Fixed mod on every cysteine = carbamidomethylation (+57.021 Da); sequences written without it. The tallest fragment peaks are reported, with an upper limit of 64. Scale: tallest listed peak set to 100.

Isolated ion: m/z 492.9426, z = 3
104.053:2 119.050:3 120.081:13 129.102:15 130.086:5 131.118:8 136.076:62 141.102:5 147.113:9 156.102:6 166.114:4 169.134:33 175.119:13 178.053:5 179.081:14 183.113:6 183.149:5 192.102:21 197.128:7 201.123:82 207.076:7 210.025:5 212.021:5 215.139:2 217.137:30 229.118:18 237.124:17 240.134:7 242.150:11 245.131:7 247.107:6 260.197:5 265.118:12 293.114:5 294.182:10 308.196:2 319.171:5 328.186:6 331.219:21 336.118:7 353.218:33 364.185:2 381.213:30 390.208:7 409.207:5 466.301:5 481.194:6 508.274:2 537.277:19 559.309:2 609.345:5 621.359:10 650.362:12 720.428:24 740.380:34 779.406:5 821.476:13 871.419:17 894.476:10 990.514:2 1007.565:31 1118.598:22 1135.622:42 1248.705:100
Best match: DILQLYTAIDRR [probable]
Precursor error: -2.5 ppm | Share of listed intensity explained: 48% | Cleavages seen: 6 of 11 | Neutral mass: 1475.806 Da | Residues the ladder does not order: D1-I2, Y6-D10
What each peak is:
175.119: y1
331.219: y2
166.114: y2^2
894.476: y7
1007.565: y8
1135.622: y9
1248.705: y10
229.118: b2
1118.598: y9-NH3
559.309: y9-H2O^2
201.123: a2
237.124: int YT-CO
242.150: int LQ
247.107: int YT-H2O
265.118: int YT
136.076: Y immonium

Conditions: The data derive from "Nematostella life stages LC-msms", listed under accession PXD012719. The sample analysed here came from Nematostella vectensis. Digestion was done with trypsin. Tandem mass spectra were obtained on Q Exactive. Processing: isotope clusters collapsed and converted to charge 1; other peaks left as measured.